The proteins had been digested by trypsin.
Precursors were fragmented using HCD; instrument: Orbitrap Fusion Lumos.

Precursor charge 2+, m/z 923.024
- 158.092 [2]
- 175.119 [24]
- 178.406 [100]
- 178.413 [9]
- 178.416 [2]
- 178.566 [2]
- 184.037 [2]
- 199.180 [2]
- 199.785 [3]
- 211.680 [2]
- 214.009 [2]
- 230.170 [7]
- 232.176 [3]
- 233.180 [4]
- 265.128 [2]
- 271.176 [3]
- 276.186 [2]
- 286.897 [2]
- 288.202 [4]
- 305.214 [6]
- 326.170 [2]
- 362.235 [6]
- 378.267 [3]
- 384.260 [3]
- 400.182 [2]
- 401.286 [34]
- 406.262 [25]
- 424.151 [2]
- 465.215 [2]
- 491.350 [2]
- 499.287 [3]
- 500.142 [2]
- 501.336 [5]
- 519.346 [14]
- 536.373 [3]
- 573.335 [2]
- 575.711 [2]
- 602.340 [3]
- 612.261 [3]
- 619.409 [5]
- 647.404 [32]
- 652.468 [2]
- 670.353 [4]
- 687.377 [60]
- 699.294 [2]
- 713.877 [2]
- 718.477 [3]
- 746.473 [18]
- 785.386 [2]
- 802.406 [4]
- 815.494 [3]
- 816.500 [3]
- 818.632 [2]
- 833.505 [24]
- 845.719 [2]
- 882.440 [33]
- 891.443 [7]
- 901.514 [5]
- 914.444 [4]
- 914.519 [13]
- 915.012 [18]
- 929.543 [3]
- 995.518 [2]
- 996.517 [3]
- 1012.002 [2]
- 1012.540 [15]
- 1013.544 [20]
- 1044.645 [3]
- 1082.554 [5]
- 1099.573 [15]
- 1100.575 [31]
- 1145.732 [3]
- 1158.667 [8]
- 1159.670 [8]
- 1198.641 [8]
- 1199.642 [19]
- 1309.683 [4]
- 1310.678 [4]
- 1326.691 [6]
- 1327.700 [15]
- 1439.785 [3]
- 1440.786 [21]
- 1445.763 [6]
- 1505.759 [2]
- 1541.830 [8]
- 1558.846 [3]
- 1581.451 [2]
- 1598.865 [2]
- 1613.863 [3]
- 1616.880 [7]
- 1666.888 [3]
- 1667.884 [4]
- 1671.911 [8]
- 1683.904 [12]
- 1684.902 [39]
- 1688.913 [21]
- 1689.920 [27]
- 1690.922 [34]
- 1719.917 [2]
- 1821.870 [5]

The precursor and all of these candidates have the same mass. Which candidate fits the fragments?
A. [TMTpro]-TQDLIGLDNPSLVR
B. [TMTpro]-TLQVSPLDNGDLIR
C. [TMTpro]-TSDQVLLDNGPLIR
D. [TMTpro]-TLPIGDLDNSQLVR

[TMTpro]-TLQVSPLDNGDLIR, labeled B. Tally of matched b and y ions: 3 for A, 17 for B, 5 for C and 6 for D.

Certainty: 99%
Matched peaks:
158.092: y1-NH3
175.119: y1
271.176: y2-NH3
288.202: y2
305.214: cleaved tag
326.170: int PLD
378.267: a1
384.260: y3-NH3
400.182: int LDNG
401.286: y3
406.262: b1
491.350: a2
499.287: y4-NH3
501.336: b2-H2O
519.346: b2
573.335: y5
612.261: int PLDNGD
619.409: a3
647.404: b3
670.353: y6-NH3
687.377: y6
718.477: a4
746.473: b4
802.406: y7
815.494: b5-H2O
833.505: b5
995.518: y9-NH3
1012.540: y9
1082.554: y10-NH3
1099.573: y10
1158.667: b8
1159.670: b8 isotope
1198.641: y11
1309.683: y12-NH3
1310.678: y12-NH3 isotope
1326.691: y12
1439.785: y13